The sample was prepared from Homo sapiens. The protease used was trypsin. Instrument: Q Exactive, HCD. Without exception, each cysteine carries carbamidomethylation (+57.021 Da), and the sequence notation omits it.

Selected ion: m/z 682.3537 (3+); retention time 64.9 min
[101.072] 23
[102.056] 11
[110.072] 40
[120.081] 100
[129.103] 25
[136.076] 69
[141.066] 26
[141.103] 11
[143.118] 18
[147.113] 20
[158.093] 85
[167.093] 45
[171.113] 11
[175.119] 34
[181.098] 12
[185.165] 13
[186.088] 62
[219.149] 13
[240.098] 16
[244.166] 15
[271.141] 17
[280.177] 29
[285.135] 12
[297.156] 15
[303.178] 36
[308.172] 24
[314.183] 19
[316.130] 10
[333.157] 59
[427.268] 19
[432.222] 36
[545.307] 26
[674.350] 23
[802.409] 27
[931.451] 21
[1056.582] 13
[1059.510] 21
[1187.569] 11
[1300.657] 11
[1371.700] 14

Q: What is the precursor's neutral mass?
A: From (m/z − 1.00728) × 3 we get 2044.039 Da.

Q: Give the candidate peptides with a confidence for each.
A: NAFVK(gg)ALQQEQEIEQR
How sure: 99%

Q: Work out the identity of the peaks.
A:
101.072 immonium Q
102.056 immonium E
120.081 immonium F
158.093 a(2)
175.119 y(1)
186.088 b(2)
303.178 y(2)
314.183 K(gg)A internal
316.130 b(3)-NH3
333.157 b(3)
427.268 K(gg)AL internal
432.222 b(4)
545.307 y(4)
802.409 y(6)
931.451 y(7)
1059.510 y(8)
1187.569 y(9)
1300.657 y(10)
1371.700 b(11)

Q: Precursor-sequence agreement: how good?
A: Calculated m/z 682.3519 implies an error of +2.7 ppm.

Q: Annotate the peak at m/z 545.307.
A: m/z 545.307 is due to y(4), that is, the last 4 residues (IEQR), charge 1+.

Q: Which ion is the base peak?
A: The ion immonium F accounts for m/z 120.081: the immonium ion of phenylalanine.

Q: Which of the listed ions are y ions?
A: y1, y2, y4, y6, y7, y8, y9 and y10.